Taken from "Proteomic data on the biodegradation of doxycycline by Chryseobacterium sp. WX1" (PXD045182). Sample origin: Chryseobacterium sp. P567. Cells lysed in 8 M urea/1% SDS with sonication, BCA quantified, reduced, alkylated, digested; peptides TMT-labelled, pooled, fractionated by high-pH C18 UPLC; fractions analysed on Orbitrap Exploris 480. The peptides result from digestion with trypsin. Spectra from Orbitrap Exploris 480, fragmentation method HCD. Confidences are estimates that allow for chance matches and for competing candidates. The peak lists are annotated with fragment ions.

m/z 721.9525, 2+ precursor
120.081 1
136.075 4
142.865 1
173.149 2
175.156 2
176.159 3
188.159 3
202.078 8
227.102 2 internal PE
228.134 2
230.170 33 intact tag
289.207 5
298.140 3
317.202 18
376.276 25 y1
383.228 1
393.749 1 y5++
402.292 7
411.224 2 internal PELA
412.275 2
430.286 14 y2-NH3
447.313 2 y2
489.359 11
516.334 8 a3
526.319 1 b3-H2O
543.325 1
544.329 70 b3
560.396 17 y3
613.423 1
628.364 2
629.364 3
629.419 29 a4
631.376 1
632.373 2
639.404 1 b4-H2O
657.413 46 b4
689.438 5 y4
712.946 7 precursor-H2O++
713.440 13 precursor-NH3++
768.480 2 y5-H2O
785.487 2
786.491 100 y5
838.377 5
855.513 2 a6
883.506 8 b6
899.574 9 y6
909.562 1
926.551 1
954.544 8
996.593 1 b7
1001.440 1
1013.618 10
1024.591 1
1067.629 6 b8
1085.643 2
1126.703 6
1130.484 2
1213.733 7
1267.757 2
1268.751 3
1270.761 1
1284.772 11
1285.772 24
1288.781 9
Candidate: EK(tmt)GLPELAK(tmt)
Estimated probability: 75%
Could also be: another sequence or form (prob. 25%)